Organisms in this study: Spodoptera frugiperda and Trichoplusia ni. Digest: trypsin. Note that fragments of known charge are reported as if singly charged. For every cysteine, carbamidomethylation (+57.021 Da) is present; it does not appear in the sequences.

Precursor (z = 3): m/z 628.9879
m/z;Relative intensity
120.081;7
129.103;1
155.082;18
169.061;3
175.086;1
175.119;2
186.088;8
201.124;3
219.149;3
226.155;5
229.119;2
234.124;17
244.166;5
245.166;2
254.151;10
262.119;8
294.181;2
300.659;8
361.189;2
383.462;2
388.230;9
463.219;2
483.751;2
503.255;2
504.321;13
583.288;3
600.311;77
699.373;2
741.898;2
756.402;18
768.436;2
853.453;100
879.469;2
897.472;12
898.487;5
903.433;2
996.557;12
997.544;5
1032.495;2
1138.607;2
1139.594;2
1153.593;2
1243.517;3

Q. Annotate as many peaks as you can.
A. imm F = 120.081; PG internal = 155.082; b2-NH3 = 169.061; y1 = 175.119; b2 = 186.088; EV-CO internal = 201.124; EV internal = 229.119; PGV internal = 254.151; y5++ = 300.659; y3 = 388.230; SEVF internal = 463.219; y4 = 503.255; y5-NH3 = 583.288; y5 = 600.311; y6 = 699.373; y7 = 756.402; y8 = 853.453; b10 = 1032.495

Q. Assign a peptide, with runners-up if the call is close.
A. GQSEVFVDGLPGVPDNVR
P(correct): 99%

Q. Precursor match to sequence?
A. We calculate m/z 628.9865, so the error is +2.2 ppm.